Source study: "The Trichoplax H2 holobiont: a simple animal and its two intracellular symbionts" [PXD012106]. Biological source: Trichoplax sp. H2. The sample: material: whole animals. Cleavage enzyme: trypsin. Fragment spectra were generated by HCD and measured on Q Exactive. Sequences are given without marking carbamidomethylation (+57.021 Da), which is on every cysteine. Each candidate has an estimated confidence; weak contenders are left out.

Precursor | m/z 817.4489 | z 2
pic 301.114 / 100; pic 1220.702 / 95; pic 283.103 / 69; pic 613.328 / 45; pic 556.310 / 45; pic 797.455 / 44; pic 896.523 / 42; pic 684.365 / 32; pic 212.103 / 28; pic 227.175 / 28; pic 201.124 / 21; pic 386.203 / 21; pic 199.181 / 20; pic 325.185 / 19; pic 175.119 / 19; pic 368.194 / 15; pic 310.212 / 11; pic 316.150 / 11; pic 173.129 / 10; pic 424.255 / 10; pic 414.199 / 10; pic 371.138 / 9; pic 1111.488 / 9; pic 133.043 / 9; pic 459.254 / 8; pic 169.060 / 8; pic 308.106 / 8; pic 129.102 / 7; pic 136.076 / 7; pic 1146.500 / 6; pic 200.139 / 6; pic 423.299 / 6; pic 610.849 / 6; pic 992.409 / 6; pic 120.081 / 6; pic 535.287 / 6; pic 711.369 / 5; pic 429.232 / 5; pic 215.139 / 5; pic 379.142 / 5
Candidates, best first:
  EGNLPNIVIAGPPGTGK - 0.99
Precursor error: -0.2 ppm | From protein: Replication factor C subunit 2 (TRIADDRAFT_28707, B3S4I8) | Location: 28-44 | Order not fixed by the main ion series: E1-N3, P5-I7, P13-K17
Assignments:
  459.254 y5
  556.310 y6 +P
  613.328 y7 +G
  684.365 y8 +A
  797.455 y9 +I
  896.523 y10 +V
  1220.702 y13 +PNI
  610.849 y13++
  301.114 b3 +EGN
  414.199 b4 +L
  129.102 y1-H2O
  169.060 b2-H2O
  283.103 b3-H2O
  386.203 a4
  212.103 int. PN
  325.185 int. NLP
  424.255 int. PNIV